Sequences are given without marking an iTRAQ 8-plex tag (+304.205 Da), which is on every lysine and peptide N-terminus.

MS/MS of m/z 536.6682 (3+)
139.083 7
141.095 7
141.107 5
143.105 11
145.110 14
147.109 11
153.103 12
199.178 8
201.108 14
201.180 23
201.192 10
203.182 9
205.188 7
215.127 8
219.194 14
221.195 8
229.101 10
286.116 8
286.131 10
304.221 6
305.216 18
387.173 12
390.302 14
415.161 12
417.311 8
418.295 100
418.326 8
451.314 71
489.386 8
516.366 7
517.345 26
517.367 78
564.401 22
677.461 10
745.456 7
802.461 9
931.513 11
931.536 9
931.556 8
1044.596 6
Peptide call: IVPMGELIK 99%
Modifications: only the fixed ones
Error: -7.1 ppm
Share of listed intensity explained: 59%
Bonds covered: 7 of 8
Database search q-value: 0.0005
Protein: 5-oxoprolinase subunit A (pxpA, A0A097QWF9)
Position in protein: 247-255
Neutral mass: 1606.983 Da
Order taken from the database: P3-M4
Peak assignments: {"int(PM-CO)": 201.11, "int(PM)": 229.10, "int(PMG)": 286.12, "a1": 390.30, "int(PMGE)": 415.16, "b1": 418.30, "y1": 451.31, "a2": 489.39, "b2": 517.37, "y2": 564.40, "y3": 677.46, "b4": 745.46, "b5": 802.46, "b6": 931.51, "b7": 1044.60}

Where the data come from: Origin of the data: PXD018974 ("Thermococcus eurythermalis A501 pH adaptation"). Organism: Thermococcus eurythermalis. The sample: strain: A501; material: cells; medium: Thermococcales rich medium; time: mid-exponential phase; mixed conditions: pH 4, pH 7 (control), pH 9; genome: CP008887-CP008888. The proteins were cleaved with trypsin. Measurements were performed with TripleTOF 5600 as the instrument.